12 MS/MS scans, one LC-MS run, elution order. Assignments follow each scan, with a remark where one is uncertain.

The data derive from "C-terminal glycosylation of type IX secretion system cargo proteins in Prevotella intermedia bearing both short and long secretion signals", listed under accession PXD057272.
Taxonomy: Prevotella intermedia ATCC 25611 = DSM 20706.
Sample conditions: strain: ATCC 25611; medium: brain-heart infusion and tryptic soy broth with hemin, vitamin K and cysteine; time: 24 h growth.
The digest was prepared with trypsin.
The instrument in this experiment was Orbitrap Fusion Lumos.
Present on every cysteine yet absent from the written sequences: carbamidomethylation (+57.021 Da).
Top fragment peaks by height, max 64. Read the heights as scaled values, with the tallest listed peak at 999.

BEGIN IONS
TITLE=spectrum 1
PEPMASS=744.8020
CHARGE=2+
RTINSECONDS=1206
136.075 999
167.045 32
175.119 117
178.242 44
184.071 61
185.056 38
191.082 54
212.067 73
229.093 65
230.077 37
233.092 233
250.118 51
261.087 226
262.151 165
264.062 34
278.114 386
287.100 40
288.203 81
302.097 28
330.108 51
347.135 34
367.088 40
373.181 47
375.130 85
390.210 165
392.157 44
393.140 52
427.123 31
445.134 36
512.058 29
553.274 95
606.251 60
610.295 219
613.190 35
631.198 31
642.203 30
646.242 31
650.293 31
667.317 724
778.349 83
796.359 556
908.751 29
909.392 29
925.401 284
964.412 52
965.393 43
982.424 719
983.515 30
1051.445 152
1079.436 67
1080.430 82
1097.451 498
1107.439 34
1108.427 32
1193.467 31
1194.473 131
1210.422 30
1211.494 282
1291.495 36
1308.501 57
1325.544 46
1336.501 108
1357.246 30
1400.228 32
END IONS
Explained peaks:
y1 +R	175.119
y2 +S	262.151
y3 +Q	390.210
y4 +Y	553.274
y5 +G	610.295
y6 +G	667.317
y7 +E	796.359
y8 +E	925.401
y9 +G	982.424
y10 +N(deam)	1097.451
y11 +N	1211.494
y11^2	606.251
y12 +N	1325.544
b2 +YN	278.114
b3 +N	392.157
y3-NH3	373.181
y6-NH3	650.293
y7-H2O	778.349
y9-H2O	964.412
y9-NH3	965.393
y10-H2O	1079.436
y10-NH3	1080.430
y11-NH3	1194.473
y12-NH3	1308.501
b2-NH3	261.087
b3-NH3	375.130
b11-NH3	1210.422
a2	250.118
internal-NN	229.093
internal-NN(deam)	230.077
internal-NN(deam)G	287.100
internal-N(deam)GE	302.097
Imm-Y	136.075
Peptide call: YNNN(deam)GEEGGYQSR
Est. probability: 0.99
Mods: deamidation on N4 | Mass error: -1.3 ppm

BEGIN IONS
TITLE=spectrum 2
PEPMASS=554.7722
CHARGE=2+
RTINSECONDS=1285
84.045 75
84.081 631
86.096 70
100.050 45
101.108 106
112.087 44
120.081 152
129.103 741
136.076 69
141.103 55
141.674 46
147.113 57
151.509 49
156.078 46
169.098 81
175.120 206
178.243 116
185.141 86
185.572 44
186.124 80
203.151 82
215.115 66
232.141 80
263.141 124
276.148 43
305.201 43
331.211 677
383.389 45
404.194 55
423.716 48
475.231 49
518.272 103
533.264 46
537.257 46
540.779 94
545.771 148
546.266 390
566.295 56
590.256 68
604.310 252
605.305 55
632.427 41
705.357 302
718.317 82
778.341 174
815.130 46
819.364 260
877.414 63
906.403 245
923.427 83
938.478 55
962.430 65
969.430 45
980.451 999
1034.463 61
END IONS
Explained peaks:
y1 +R	175.120
y2 +G	232.141
y3 +V	331.211
y6 +GTD	604.310
y7 +T	705.357
y8 +W(diox)	923.427
y9 +G	980.451
b2 +KG	186.124
b3 +W(diox)	404.194
b7	778.341
b8 +V	877.414
y2-NH3	215.115
y8-NH3	906.403
y9-H2O	962.430
b2-NH3	169.098
a1	101.108
precursor-H2O^2	545.771
precursor-NH3^2	546.266
Imm-K-NH3	84.081
Imm-R-NH3	112.087
Peptide call: KGW(diox)TGTDVGR
Est. probability: 0.90
Mods: dioxidation on W3 | Mass error: -0.9 ppm

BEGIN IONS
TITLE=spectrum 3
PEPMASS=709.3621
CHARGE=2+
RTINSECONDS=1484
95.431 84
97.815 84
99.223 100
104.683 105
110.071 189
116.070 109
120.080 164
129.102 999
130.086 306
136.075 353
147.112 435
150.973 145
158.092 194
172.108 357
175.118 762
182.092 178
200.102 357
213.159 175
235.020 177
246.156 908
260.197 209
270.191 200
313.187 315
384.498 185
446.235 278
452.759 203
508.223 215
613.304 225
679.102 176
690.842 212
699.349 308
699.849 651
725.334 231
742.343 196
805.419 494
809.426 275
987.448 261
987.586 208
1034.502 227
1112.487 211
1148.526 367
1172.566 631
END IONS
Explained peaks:
y1 +R	175.118
y2 +A	246.156
y4 +AE	446.235
y7 +P(ox)VF	805.419
y10 +DNN	1148.526
b2 +LR	270.191
b5 +DNN	613.304
b10	1172.566
y1-NH3	158.092
Imm-F	120.080
Peptide call: LRDNNP(ox)VFAEAR
Est. probability: 0.25

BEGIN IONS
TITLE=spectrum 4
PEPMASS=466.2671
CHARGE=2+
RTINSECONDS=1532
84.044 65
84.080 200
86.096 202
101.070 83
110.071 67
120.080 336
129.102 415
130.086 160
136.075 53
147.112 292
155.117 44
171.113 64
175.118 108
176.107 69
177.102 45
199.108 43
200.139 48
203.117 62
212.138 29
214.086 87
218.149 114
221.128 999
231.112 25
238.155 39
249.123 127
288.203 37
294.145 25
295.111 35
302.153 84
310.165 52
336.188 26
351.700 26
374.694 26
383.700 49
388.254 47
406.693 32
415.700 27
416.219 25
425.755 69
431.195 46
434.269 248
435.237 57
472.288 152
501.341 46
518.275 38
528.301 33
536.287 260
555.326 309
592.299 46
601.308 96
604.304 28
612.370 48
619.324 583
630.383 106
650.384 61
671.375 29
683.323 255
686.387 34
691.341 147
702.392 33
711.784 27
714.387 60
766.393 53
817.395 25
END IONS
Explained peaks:
y1 +K	147.112
y2 +A	218.149
y4 +GL	388.254
y5 +L	501.341
y6 +E	630.383
b2 +(ac)-MK	302.153
b3 +E	431.195
b5 +LG	601.308
b6 +L	714.387
y1-H2O	129.102
y1-NH3	130.086
y2-H2O	200.139
y6-H2O	612.370
a6	686.387
Imm-E-H2O	84.044
Imm-K-NH3	84.080
Imm-L/I	86.096
Peptide call: (ac)-MKELGLAK
Est. probability: 0.85
Mods: acetylation on the N-terminus | Mass error: -1.3 ppm

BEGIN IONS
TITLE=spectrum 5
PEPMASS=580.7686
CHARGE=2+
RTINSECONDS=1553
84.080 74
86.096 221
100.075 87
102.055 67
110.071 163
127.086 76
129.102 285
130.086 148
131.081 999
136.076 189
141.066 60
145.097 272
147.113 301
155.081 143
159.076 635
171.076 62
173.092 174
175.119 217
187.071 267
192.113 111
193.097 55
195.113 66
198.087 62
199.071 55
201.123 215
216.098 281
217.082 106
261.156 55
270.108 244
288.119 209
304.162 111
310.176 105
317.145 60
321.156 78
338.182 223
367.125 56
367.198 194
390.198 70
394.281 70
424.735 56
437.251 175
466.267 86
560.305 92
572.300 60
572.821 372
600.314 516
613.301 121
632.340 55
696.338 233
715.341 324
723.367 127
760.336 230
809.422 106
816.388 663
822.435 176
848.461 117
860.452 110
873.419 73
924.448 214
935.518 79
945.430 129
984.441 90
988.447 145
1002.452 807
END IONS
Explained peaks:
y1 +K	147.113
y2 +Y	310.176
y3 +G	367.198
y4 +V	466.267
y6 +MM(diox)	760.336
y7 +I	873.419
y8 +D	988.447
b2 +AT	173.092
b3 +D	288.119
y1-H2O	129.102
y1-NH3	130.086
b2-H2O	155.081
b3-H2O	270.108
a2	145.097
Imm-K-NH3	84.080
Imm-L/I	86.096
Imm-Y	136.076
Peptide call: ATDIMM(diox)VGYK
Est. probability: 0.50
Also possible: ATDIM(diox)MVGYK (0.40)
Likely also present: SAGETDYVYR [z=2] - b2 159.076, y1 175.119, b3 216.098, y2 338.182, y3 437.251, y4 600.314, y5 715.341, y6 816.388, y7 945.430, y8 1002.452

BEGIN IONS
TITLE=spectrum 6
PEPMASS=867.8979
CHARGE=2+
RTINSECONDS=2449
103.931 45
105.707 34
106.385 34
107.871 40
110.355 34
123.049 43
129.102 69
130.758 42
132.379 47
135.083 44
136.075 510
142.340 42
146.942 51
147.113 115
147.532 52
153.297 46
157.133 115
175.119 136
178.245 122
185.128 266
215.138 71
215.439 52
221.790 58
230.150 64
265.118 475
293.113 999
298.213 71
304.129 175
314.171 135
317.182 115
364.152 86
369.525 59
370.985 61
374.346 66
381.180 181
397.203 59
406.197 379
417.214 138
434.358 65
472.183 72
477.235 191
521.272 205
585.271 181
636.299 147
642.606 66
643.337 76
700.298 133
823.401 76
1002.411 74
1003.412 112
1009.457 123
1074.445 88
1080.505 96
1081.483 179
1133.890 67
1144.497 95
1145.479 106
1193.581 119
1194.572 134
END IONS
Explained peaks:
y1 +K	147.113
y3 +SM(ox)	381.180
y5 +GF	585.271
y6 +N(deam)	700.298
y9 +DST	1003.412
y10 +A	1074.445
y11 +A	1145.479
b2 +YE	293.113
b3 +I	406.197
b4 +A	477.235
y1-H2O	129.102
y2-CH4SO	230.150
y3-CH4SO	317.182
y3-NH3	364.152
y5-CH4SO	521.272
y6-CH4SO	636.299
y11-CH4SO	1081.483
y12-CH4SO	1194.572
a2	265.118
internal-IA-CO	157.133
internal-IA	185.128
internal-IAL	298.213
internal-EIA	314.171
Imm-Y	136.075
Peptide call: YEIALAADSTN(deam)GFSM(ox)K
Est. probability: 0.99
Mods: deamidation on N11 and oxidation on M15 | Mass error: -0.3 ppm

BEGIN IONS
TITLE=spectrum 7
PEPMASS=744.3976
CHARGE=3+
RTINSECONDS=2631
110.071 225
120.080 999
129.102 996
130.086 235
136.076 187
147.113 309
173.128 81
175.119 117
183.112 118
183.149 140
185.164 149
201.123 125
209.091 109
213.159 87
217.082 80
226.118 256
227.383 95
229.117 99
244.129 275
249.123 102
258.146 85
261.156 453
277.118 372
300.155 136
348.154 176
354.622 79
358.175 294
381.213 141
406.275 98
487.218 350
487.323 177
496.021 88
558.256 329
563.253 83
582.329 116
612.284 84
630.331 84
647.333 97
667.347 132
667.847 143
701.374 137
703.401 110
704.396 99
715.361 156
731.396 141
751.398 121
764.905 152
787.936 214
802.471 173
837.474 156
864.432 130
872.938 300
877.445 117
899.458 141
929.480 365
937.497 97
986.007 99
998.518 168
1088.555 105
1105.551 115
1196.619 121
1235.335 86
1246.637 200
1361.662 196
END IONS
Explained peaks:
y1 +K	147.113
y2 +N	261.156
y4 +LI	487.323
y6 +TD	703.401
y7 +V	802.471
y10 +EQH	1196.619
y11^2 +H	667.347
y12^2 +K	731.396
y13^2 +L	787.936
y14^2 +V	837.474
y16^2 +EA	937.497
b3 +(pyro)-EVF	358.175
b4 +E	487.218
b5 +A	558.256
b12^2	715.361
b13^2 +V	764.905
b15^2 +TD	872.938
b16^2 +L	929.480
b17^2 +I	986.007
y1-H2O	129.102
y1-NH3	130.086
y2-NH3	244.129
b15-NH3^2	864.432
a2	183.112
internal-VT-CO	173.128
internal-VL-CO	185.164
internal-VT	201.123
internal-VL	213.159
internal-TD	217.082
internal-DL	229.117
internal-FE-CO	249.123
internal-FE	277.118
internal-EAV	300.155
internal-FEA	348.154
Imm-H	110.071
Imm-F	120.080
y11^2 iso1	667.847
Peptide call: (pyro)-EVFEAVLKHEQHVTDLINK
Est. probability: 0.70

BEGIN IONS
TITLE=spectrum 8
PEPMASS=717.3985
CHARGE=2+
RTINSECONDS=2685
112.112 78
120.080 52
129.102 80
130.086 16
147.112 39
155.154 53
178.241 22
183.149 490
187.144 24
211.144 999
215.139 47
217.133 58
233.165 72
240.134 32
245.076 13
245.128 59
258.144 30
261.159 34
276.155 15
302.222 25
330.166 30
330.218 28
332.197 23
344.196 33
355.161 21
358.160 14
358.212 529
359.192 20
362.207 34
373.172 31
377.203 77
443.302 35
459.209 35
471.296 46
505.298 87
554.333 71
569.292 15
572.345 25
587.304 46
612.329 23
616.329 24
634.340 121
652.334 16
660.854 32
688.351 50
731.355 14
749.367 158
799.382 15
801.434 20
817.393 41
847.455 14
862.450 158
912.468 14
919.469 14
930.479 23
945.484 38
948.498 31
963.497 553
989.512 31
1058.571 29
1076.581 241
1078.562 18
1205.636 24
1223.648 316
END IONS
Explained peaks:
y1 +K	147.112
y2 +E	276.155
y3 +T	377.203
y4 +K	505.298
y5 +E	634.340
y6 +D	749.367
y7 +I	862.450
y8 +T	963.497
y9 +I	1076.581
y10 +F	1223.648
y10^2	612.329
b2 +(+26)-LA	211.144
b3 +F	358.212
b4 +I	471.296
b5 +T	572.345
y1-H2O	129.102
y1-NH3	130.086
y2-H2O	258.144
y3-H2O	359.192
y5-H2O	616.329
y6-H2O	731.355
y8-H2O	945.484
y9-H2O	1058.571
y10-H2O	1205.636
b5-H2O	554.333
a1	112.112
a2	183.149
a3	330.218
a4	443.302
internal-IT-CO	187.144
internal-IT	215.139
internal-FI-CO	233.165
internal-DE	245.076
internal-FI	261.159
internal-TID	330.166
internal-AFI	332.197
internal-FIT-H2O	344.196
internal-DEK-H2O	355.161
internal-IDE	358.160
internal-FIT	362.207
internal-DEK	373.172
internal-TIDE	459.209
Imm-F	120.080
Peptide call: (+26)-LAFITIDEKTEK
Est. probability: 0.70

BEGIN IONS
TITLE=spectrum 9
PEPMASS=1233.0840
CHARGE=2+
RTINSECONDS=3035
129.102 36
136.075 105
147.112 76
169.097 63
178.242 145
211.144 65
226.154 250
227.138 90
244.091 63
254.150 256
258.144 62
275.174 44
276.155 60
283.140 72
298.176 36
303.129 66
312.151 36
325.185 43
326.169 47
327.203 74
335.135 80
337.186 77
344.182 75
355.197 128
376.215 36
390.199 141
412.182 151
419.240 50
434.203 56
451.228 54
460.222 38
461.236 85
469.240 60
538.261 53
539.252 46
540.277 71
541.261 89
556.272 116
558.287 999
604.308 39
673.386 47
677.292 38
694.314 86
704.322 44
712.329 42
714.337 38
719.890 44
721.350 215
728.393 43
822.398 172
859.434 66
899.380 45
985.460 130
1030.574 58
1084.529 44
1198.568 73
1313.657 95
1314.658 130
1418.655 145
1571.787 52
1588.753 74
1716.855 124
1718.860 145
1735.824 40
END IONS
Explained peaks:
y1 +K	147.112
y2 +E	276.155
y3 +N	390.199
y4 +A	461.236
y5 +P	558.287
y6 +Y	721.350
y7 +T	822.398
y8 +Y	985.460
y9 +V	1084.529
y10 +N	1198.568
y12 +GY	1418.655
y14 +GL	1588.753
y15 +F	1735.824
b2 +(+26)-NL	254.150
b3 +T	355.197
b4 +N	469.240
b5 +S	556.272
y1-H2O	129.102
y2-H2O	258.144
y5-H2O	540.277
y5-NH3	541.261
y6-NH3	704.322
b3-H2O	337.186
b4-H2O	451.228
b5-H2O	538.261
b7-H2O	712.329
a2	226.154
a3	327.203
internal-PA	169.097
internal-NE	244.091
internal-PAN	283.140
internal-TNS	303.129
internal-GYN	335.135
internal-PANE	412.182
internal-GYNV	434.203
Imm-Y	136.075
Peptide call: (+26)-NLTNSSSFGLGYNVYTYPANEK
Est. probability: 0.85
Mods: an acetaldehyde adduct on the N-terminus | Mass error: -0.5 ppm

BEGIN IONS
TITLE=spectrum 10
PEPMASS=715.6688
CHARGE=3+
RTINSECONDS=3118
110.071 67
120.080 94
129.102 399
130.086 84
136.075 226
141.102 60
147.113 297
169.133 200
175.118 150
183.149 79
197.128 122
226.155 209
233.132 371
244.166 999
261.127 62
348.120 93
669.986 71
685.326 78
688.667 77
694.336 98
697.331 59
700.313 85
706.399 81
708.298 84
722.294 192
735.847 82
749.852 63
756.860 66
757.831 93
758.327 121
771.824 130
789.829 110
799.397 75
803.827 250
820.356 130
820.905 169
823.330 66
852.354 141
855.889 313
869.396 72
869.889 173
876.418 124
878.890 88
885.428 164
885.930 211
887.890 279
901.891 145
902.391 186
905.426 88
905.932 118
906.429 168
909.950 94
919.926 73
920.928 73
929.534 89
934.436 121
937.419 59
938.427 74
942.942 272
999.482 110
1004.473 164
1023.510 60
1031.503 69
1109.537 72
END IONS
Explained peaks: nothing assigned
Peptide call: not identified

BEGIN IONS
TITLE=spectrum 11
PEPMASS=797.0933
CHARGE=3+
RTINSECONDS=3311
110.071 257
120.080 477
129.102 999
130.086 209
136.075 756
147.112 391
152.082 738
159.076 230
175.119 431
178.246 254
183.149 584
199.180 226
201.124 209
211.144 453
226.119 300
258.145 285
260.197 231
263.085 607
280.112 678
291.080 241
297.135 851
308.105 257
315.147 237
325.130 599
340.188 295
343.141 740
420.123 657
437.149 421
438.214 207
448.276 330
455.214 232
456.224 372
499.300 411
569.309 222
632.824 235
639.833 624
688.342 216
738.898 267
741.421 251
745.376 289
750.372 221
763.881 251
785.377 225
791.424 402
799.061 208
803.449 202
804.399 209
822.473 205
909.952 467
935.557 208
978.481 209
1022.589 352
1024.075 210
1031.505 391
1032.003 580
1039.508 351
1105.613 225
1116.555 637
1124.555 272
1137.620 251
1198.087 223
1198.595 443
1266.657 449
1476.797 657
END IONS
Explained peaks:
y1 +K	147.112
y2 +I	260.197
y4 +TS	448.276
y7 +NFL	822.473
y8 +L	935.557
y9 +S	1022.589
y10 +D	1137.620
y11 +E	1266.657
y13 +PL	1476.797
y13^2	738.898
y18^2	1024.075
y19^2 +Y	1105.613
b2 +(ac)-HY	343.141
b3 +I	456.224
b4 +I	569.309
b6 +TD	785.377
y1-H2O	129.102
y1-NH3	130.086
b2-H2O	325.130
b3-H2O	438.214
a1	152.082
a2	315.147
precursor-NH3^3	791.424
internal-PLE	340.188
internal-PLED	455.214
Imm-H	110.071
Imm-F	120.080
Imm-Y	136.075
Peptide call: (ac)-HYIITDKPLEDSLNFLTSIK
Est. probability: 0.90
Mods: acetylation on the N-terminus | Mass error: +0.2 ppm

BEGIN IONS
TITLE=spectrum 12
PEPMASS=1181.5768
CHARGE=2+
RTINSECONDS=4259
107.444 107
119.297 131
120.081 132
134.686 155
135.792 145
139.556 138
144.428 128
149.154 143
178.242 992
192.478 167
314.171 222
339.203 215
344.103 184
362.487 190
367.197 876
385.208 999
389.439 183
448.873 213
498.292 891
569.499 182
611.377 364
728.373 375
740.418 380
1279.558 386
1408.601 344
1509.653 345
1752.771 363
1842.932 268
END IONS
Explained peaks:
y6	728.373
y11	1279.558
y12 +E	1408.601
y13 +T	1509.653
b3 +(+26)-ISS	314.171
b4 +A	385.208
b5 +I	498.292
b6 +I	611.377
b7 +E	740.418
b4-H2O	367.197
Imm-F	120.081
Peptide call: (+26)-ISSAIIELTESDFSDFTGFTR
Est. probability: 0.40